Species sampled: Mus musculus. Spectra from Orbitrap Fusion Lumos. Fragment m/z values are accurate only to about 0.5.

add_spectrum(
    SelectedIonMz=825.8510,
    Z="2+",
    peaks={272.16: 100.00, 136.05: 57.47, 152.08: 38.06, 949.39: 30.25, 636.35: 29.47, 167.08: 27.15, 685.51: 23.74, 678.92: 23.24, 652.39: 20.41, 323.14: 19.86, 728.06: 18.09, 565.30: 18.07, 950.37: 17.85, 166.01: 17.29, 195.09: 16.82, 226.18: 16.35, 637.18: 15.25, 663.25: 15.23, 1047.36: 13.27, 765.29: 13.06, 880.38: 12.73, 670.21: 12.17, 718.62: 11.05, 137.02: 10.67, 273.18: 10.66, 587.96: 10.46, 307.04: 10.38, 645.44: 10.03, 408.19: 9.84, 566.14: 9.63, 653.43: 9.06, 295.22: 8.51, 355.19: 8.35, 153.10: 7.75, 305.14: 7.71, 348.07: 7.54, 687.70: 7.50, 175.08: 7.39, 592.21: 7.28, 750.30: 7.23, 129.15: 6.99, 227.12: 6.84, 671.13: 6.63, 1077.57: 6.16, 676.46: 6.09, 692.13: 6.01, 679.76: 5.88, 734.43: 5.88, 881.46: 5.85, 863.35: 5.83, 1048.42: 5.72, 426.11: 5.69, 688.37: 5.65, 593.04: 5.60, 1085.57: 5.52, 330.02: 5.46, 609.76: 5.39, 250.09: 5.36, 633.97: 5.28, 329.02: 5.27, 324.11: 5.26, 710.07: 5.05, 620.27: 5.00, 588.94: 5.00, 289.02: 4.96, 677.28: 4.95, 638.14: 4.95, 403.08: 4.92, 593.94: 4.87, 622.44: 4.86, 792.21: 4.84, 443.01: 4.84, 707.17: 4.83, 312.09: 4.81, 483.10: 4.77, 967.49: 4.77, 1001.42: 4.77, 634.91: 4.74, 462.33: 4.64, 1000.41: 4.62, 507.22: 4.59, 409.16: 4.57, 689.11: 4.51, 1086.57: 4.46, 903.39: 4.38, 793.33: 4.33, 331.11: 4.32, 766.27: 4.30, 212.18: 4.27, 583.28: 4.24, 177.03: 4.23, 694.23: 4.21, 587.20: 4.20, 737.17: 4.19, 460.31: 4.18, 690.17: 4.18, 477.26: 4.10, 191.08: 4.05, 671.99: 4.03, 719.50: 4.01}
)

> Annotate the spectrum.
{"y1": 175.08, "y2": 272.16, "y5": 663.25, "y6": 750.30, "y7": 863.35, "b9": 1085.57, "y3-H3PO4": 355.19, "y5-H3PO4": 565.30, "y6-H3PO4": 652.39, "y7-H3PO4": 765.29, "y8-H3PO4": 880.38, "y9-H3PO4": 1047.36, "b4-H3PO4": 408.19, "y5-H2O or a5": 645.44, "y6-H3PO4 13C": 653.43, "y7-H3PO4 13C": 766.27, "y8-H3PO4 13C": 881.46, "y9-H3PO4 13C": 1048.42, "b9 13C": 1086.57}

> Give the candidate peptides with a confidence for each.
LS[+79.9663]PKS[+79.9663]DISPLT[+79.9663]PR, probability 0.98

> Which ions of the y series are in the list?
y1, y2, y5, y6 and y7.